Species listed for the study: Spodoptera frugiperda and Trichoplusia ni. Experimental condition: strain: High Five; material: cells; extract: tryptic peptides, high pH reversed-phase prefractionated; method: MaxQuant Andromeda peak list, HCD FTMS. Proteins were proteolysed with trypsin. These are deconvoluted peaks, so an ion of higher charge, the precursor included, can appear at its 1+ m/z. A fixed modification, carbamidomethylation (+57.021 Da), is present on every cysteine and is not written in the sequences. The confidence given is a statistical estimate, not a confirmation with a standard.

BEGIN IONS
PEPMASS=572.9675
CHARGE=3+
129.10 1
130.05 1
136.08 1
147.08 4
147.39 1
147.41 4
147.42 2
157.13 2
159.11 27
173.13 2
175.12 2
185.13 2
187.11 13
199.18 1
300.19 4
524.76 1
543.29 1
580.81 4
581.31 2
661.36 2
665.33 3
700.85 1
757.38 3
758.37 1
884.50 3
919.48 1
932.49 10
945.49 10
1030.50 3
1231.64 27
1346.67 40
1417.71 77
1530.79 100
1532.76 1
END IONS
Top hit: SVIADAIDRDNTAVTR
How sure: near certain
Lower-ranked matches: nothing close
Modifications: none | Chemical formula: C70H121N23O27 | Calculated mass: 1715.8802 Da | Precursor error: +0.3 ppm | Share of listed intensity explained: 89% | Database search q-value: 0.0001
Assigned peaks:
- IA-CO internal, 157.13
- a2, 159.11
- y1, 175.12
- IA internal, 185.13
- b2, 187.11
- b3, 300.19
- y10²⁺, 580.81
- y6, 661.36
- y12-NH3²⁺, 665.33
- y14-NH3²⁺, 757.38
- y8, 932.49
- y9-NH3, 1030.50
- y11, 1231.64
- y12, 1346.67
- y13, 1417.71
- y14, 1530.79